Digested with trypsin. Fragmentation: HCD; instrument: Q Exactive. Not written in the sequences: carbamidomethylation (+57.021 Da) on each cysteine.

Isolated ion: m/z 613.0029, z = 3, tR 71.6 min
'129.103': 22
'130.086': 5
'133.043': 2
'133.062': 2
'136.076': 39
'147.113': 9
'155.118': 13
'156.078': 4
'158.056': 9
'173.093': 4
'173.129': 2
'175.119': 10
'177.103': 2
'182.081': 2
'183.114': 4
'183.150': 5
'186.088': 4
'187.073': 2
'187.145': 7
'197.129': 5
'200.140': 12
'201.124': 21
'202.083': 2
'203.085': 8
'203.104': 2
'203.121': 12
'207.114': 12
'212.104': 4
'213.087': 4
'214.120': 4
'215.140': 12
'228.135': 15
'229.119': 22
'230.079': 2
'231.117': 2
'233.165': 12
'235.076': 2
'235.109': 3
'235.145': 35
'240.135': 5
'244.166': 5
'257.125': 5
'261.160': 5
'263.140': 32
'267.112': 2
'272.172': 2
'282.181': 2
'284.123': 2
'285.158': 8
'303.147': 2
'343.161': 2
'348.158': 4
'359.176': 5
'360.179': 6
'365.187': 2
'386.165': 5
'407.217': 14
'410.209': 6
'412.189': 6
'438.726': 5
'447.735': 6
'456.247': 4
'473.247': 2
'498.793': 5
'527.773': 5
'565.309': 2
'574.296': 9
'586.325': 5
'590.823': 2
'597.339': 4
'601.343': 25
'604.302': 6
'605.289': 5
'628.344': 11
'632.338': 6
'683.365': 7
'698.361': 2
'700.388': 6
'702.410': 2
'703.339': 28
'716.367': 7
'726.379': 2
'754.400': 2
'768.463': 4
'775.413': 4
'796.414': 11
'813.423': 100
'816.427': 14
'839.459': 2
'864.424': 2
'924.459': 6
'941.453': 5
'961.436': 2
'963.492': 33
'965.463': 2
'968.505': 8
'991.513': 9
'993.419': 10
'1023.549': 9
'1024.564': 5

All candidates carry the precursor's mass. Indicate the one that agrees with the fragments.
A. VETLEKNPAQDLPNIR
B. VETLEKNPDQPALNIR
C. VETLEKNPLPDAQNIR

Which one? C, VETLEKNPLPDAQNIR. Matched b and y ions by option: 6 for A, 6 for B and 10 for C.

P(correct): 99%
Matched peaks: 175.119 y1; 201.124 a2; 229.119 b2; 284.123 internal PDA; 407.217 y7^2+; 447.735 b8-17^2+; 456.247 b8^2+; 601.343 y5; 683.365 b6-17; 698.361 y6-18; 700.388 b6; 716.367 y6; 796.414 b7-18; 813.423 y7; 1023.549 y9; 1024.564 b9